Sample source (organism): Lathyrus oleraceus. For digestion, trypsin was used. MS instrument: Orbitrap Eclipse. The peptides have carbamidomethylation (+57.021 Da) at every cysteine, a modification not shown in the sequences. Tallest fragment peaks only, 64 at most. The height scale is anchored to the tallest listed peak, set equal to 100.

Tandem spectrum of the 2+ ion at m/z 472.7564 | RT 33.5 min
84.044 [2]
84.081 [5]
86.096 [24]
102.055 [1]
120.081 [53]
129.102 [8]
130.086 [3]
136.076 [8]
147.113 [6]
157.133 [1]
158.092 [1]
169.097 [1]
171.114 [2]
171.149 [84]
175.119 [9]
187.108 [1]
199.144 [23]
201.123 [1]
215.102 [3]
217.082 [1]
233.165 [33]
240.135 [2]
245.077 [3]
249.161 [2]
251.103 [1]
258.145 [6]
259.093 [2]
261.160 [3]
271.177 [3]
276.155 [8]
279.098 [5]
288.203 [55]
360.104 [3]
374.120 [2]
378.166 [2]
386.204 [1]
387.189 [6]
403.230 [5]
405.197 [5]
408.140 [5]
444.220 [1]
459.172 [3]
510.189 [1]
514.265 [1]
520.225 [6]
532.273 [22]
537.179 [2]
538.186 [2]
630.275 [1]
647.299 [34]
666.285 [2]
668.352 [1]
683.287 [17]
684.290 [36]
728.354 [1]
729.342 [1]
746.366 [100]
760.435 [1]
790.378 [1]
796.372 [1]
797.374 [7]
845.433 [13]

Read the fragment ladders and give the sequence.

A neutral mass of 943.498 Da follows from the precursor at m/z 472.7564 with charge 2+.

y series, read from the C-terminus, starting from water plus a proton (19.018):
y1 175.119: +156.101 = R
y2 288.203: +113.084 = L/I
y3 403.230: +115.027 = D
y4 532.273: +129.043 = E
y5 647.299: +115.026 = D
y6 746.366: +99.067 = V
y7 845.433: +99.067 = V
How far from the last y ion to MH+? 99.07 = V

With a calculated mass of 943.497 Da, VVVDEDLR is the matched peptide. These steps cannot tell L from I.

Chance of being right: 99%
Ion assignments: 84.044: immonium E-H2O, 86.096: immonium L/I, 102.055: immonium E, 158.092: y(1)-NH3, 171.149: a(2), 175.119: y(1), 187.108: int(VD-CO), 199.144: b(2), 215.102: int(VD), 217.082: int(DE-CO), 245.077: int(DE), 271.177: y(2)-NH3, 288.203: y(2), 360.104: int(DED), 386.204: y(3)-NH3, 403.230: y(3), 459.172: int(VDED), 514.265: y(4)-H2O, 532.273: y(4), 630.275: y(5)-NH3, 647.299: y(5), 728.354: y(6)-H2O, 729.342: y(6)-NH3, 746.366: y(6), 845.433: y(7)
Likely interfering peptide: FIYDEEK (2+, m/z 472.22): 147.113: y(1), 261.160: b(2), 276.155: y(2), 405.197: y(3), 520.225: y(4), 683.287: y(5), 796.372: y(6)